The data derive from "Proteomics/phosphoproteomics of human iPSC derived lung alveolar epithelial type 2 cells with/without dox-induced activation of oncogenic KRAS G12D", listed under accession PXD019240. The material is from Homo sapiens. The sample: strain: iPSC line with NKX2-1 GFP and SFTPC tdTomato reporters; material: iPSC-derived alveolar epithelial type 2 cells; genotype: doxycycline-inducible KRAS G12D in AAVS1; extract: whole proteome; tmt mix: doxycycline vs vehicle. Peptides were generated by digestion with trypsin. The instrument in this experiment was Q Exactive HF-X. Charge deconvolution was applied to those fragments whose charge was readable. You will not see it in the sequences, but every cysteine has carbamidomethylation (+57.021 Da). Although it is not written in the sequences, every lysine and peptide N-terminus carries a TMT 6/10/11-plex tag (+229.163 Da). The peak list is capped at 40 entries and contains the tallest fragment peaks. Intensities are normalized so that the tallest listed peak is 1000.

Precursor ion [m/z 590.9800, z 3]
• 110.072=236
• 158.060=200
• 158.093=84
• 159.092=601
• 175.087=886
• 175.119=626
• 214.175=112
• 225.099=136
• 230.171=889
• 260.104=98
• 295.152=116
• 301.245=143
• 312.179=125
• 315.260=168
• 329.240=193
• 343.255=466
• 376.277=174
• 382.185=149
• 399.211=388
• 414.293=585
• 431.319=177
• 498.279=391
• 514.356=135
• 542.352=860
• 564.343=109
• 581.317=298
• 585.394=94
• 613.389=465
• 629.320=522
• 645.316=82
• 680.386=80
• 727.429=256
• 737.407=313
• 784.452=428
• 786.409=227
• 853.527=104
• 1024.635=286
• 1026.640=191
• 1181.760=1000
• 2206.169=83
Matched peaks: {"175.12": "y1 +R", "312.18": "y2 +H", "399.21": "y3 +S", "498.28": "y4 +V", "645.32": "y5 +M[+15.9949]", "343.26": "b1 +L", "414.29": "b2 +A", "542.35": "b3 +Q", "613.39": "b4 +A", "727.43": "b5 +N", "784.45": "b6 +G", "158.09": "y1-NH3", "295.15": "y2-NH3", "382.19": "y3-NH3", "581.32": "y5-CH4SO", "680.39": "y6-CH4SO", "737.41": "y7-CH4SO", "315.26": "a1", "514.36": "a3", "585.39": "a4", "225.10": "internal SH", "110.07": "H immonium", "159.09": "W immonium", "230.17": "whole tag"}
Sequence: LAQANGWGVM[+15.9949]VSHR
Match confidence: very likely
Other contenders: none close
Modifications: oxidation on M10
Molecular formula: C74[13C]4H124N23[15N]O21S
Calculated mass: 1769.9198 Da
Precursor mass error: -0.9 ppm
Bond coverage: 11 of 13
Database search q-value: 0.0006
Observed mass: 1769.918 Da